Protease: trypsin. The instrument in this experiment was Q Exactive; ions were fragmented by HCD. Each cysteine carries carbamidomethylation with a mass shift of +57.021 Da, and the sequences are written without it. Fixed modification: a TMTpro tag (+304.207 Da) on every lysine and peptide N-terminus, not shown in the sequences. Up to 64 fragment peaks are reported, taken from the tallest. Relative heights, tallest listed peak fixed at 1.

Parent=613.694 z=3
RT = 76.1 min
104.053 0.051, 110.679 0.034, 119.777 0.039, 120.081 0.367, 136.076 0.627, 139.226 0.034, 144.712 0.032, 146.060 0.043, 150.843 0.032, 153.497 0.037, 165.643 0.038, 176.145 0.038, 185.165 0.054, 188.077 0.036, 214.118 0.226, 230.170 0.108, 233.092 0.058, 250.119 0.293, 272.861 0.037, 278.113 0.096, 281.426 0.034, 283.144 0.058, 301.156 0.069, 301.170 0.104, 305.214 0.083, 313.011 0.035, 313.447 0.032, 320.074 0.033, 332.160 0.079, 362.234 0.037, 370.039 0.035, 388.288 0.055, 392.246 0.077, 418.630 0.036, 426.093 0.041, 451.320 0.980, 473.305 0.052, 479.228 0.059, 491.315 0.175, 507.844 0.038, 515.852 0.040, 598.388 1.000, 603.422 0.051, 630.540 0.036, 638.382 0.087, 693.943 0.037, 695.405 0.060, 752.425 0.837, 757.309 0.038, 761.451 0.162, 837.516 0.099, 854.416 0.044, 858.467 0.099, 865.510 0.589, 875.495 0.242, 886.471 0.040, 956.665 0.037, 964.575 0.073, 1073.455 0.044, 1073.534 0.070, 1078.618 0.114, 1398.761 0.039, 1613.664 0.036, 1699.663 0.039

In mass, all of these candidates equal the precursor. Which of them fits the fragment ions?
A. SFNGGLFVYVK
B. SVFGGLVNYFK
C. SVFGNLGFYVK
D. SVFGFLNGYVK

B, which is SVFGGLVNYFK. Per candidate, the matched b and y ions number 2 for A, 12 for B, 5 for C and 5 for D.

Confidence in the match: firm, 99%
Peak identities: imm. F 120.081; imm. Y 136.076; int VN 214.118; int NY-CO 250.119; int NY 278.113; whole tag 305.214; b1 392.246; y1 451.320; b2-H2O 473.305; b2 491.315; y2 598.388; b3 638.382; b4 695.405; b5 752.425; y3 761.451; a6 837.516; y4-NH3 858.467; b6 865.510; y4 875.495; b7 964.575; b8 1078.618